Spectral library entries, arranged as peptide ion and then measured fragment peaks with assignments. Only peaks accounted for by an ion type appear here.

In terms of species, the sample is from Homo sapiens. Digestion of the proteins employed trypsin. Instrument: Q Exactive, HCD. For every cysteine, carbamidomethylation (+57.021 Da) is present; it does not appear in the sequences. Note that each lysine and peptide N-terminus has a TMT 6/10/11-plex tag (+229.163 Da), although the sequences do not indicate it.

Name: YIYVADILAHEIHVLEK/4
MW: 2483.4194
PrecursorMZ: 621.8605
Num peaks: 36
110.071 100 Imm-H
136.075 50 Imm-Y
209.102 18 internal AH
230.169 28 whole tag
251.149 6 internal IH
267.107 17 internal HE
286.138 6 internal VAD
322.186 10 internal LAH
338.144 29 internal AHE
362.180 12 internal HEI-H2O
365.237 6 a(1)
376.274 36 y(1)
380.191 15 internal HEI
393.232 30 b(1)
427.767 7 y(5)^2+
451.228 19 internal LAHE
478.321 8 a(2)
505.316 49 y(2)
506.316 79 b(2)
617.358 12 y(8)^2+
618.400 79 y(3)
641.384 9 a(3)
652.877 6 y(9)^2+
669.378 89 b(3)
694.889 7 b(10)^2+
709.419 7 y(10)^2+
717.468 36 y(4)
759.411 18 b(11)^2+
768.446 32 b(4)
839.483 9 b(5)
854.525 37 y(5)
954.509 65 b(6)
967.610 14 y(6)
1067.593 9 b(7)
1096.651 8 y(7)
1251.714 8 b(9)
Reliability: high, 99%